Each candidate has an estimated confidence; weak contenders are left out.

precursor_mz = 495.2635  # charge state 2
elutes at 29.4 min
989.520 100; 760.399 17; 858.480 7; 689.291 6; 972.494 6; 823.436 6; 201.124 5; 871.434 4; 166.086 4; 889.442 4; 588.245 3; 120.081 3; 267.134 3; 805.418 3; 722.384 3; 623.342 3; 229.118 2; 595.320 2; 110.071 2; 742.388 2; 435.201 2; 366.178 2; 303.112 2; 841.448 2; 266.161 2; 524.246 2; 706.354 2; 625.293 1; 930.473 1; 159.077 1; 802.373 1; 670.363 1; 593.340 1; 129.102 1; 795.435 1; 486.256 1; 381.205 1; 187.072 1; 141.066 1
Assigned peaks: no assignments
Top candidate: no peptide assigned
Observed mass: 988.512 Da
Seems to contain ions of: VEHKVETF/2 at m/z 494.76, with 166.086 -> y1, 229.118 -> b2, 267.134 -> y2, 366.178 -> b3, 593.340 -> b5, 623.342 -> y5, 722.384 -> b6, 760.399 -> y6, 823.436 -> b7, 889.442 -> y7

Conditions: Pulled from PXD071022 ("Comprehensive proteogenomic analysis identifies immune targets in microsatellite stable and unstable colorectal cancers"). The sample was prepared from Homo sapiens. Sample details: material: primary tumor tissue (large intestine); clinical group: colorectal adenocarcinoma; extract: HLA class I peptides (W6/32 immunoprecipitation). No protease was added before measurement. Acquisition instrument: Orbitrap Ascend.